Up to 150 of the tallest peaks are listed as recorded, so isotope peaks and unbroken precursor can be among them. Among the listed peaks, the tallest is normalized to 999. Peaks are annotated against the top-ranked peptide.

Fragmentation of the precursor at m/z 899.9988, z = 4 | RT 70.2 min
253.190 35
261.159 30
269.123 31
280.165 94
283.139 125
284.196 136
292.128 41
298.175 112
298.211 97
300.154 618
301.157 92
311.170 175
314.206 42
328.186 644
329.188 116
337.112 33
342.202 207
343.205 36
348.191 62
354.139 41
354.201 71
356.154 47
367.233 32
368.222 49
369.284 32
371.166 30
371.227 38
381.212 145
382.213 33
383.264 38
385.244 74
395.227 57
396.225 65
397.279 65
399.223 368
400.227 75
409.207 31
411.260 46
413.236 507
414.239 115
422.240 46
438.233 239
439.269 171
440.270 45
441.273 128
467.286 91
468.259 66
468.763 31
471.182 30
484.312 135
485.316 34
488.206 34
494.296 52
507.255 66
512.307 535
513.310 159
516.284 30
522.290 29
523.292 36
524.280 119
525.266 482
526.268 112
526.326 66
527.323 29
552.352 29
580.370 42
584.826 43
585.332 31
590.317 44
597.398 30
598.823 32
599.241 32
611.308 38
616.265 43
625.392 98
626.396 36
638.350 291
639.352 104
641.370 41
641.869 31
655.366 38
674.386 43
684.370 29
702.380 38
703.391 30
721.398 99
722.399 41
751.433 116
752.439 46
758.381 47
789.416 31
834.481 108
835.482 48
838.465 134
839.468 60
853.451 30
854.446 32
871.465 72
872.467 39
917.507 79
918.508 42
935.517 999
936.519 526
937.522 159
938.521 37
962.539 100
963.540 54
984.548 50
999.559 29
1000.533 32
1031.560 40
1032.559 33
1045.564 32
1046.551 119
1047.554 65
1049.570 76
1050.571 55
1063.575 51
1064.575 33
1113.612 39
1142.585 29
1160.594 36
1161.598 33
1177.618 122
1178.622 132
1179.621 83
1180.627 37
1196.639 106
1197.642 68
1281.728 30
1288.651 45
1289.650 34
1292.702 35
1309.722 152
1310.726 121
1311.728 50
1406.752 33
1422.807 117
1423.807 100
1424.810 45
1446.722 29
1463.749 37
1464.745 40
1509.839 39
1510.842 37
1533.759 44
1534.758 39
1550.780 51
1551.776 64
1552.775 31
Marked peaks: 261.159 = int(FL); 280.165 = int(PSL-H2O); 283.139 = int(PGQ); 292.128 = int(SGF); 298.175 = int(PSL); 298.211 = int(LAI); 300.154 = int(DLA); 301.157 = int(DLA) M+1; 311.170 = int(PVN); 314.206 = int(LLS); 328.186 = b3; 329.188 = b3 M+1; 342.202 = int(LDL); 343.205 = int(LDL) M+1; 348.191 = int(SFL); 371.166 = int(QNQ); 371.227 = int(LLSG); 381.212 = y3; 382.213 = y3 M+1; 396.225 = int(PGQL); 411.260 = int(PSLL); 413.236 = int(LDLA); 414.239 = int(LDLA) M+1; 438.233 = y4; 441.273 = b4; 468.259 = y9(2+); 468.763 = y9(2+) M+1; 484.312 = a5; 485.316 = a5 M+1; 494.296 = b5-H2O; 507.255 = y5-H2O; 512.307 = b5; 513.310 = b5 M+1; 524.280 = int(PGQLQ); 525.266 = y5; 526.268 = y5 M+1; 597.398 = a6; 625.392 = b6; 626.396 = b6 M+1; 638.350 = y6; 639.352 = y6 M+1; 751.433 = y7; 752.439 = y7 M+1; 838.465 = y8; 839.468 = y8 M+1; 917.507 = y9-H2O; 918.508 = y9-H2O M+1; 935.517 = y9; 936.519 = y9 M+1; 937.522 = y9 M+2; 938.521 = y9 M+3; 1045.564 = y10-H2O; 1046.551 = y10-NH3; 1047.554 = y10-NH3 M+1; 1063.575 = y10; 1064.575 = y10 M+1; 1160.594 = y11-NH3; 1161.598 = y11-NH3 M+1; 1177.618 = y11; 1178.622 = y11 M+1; 1179.621 = y11 M+2; 1180.627 = y11 M+3; 1288.651 = y12-NH3; 1289.650 = y12-NH3 M+1; 1446.722 = y14-NH3; 1463.749 = y14; 1464.745 = y14 M+1; 1533.759 = y15-NH3; 1534.758 = y15-NH3 M+1; 1550.780 = y15; 1551.776 = y15 M+1; 1552.775 = y15 M+2
Likeliest peptide: VLDLAIPVNKPGQLQSFLLSGTQNQPSLLSGFSK
Probability: 90%
Molecular formula: C163H266N42O49
Calculated monoisotopic mass: 3595.9614 Da
Explained intensity: 68%
Bond coverage: 15 of 33
Order not shown by the fragments: V1-D3, P7-L19, G21-Q23, F32-K34

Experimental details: The proteins had been digested by trypsin. Note that fragmentation was by HCD.